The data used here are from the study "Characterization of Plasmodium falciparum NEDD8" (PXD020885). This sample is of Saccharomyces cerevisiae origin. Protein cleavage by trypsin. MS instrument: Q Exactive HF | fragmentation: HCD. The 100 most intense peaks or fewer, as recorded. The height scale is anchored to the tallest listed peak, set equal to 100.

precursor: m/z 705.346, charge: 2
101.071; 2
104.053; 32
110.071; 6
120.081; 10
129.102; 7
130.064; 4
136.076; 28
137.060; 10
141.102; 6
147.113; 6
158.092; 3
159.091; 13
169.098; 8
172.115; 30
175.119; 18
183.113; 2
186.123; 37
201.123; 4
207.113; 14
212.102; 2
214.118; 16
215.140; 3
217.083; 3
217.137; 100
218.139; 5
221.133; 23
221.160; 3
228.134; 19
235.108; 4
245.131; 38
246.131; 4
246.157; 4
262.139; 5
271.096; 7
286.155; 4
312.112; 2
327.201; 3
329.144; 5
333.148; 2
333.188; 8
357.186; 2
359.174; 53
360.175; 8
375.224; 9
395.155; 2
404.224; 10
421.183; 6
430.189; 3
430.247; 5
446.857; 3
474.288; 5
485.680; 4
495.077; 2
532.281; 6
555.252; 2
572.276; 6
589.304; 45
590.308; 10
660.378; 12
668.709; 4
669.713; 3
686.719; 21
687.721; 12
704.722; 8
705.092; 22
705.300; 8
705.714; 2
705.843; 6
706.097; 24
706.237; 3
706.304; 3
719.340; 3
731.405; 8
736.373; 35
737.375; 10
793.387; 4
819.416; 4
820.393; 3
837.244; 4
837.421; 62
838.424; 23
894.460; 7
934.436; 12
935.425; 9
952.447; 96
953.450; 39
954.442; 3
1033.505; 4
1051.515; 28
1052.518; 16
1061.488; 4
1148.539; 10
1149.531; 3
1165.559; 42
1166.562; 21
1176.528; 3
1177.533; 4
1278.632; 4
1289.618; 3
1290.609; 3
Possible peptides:
* MLNVDTFGQASAR (99%)
PTMs: none; Molecular formula: C59H96N18O20S; Matched intensity: 67%; Protein match: Protein SCD6 (SCD6, P45978); Residues the ladder does not order: none
Marked peaks: 101.071 [immonium Q]; 104.053 [immonium M]; 120.081 [immonium F]; 158.092 [y1-NH3]; 175.119 [y1]; 186.123 [int. NV-CO]; 214.118 [int. NV]; 217.083 [int. DT]; 217.137 [a2]; 218.139 [a2 isotope]; 228.134 [int. LN]; 245.131 [b2]; 246.157 [y2]; 327.201 [int. LNV]; 329.144 [int. NVD]; 333.188 [y3]; 359.174 [b3]; 360.175 [b3 isotope]; 404.224 [y4]; 532.281 [y5]; 572.276 [y6-NH3]; 589.304 [y6]; 590.308 [y6 isotope]; 719.340 [y7-NH3]; 736.373 [y7]; 737.375 [y7 isotope]; 819.416 [y8-H2O]; 820.393 [y8-NH3]; 837.421 [y8]; 838.424 [y8 isotope]; 934.436 [y9-H2O]; 935.425 [y9-NH3]; 952.447 [y9]; 953.450 [y9 isotope]; 1033.505 [y10-H2O]; 1051.515 [y10]; 1052.518 [y10 isotope]; 1148.539 [y11-NH3]; 1165.559 [y11]; 1166.562 [y11 isotope]; 1278.632 [y12]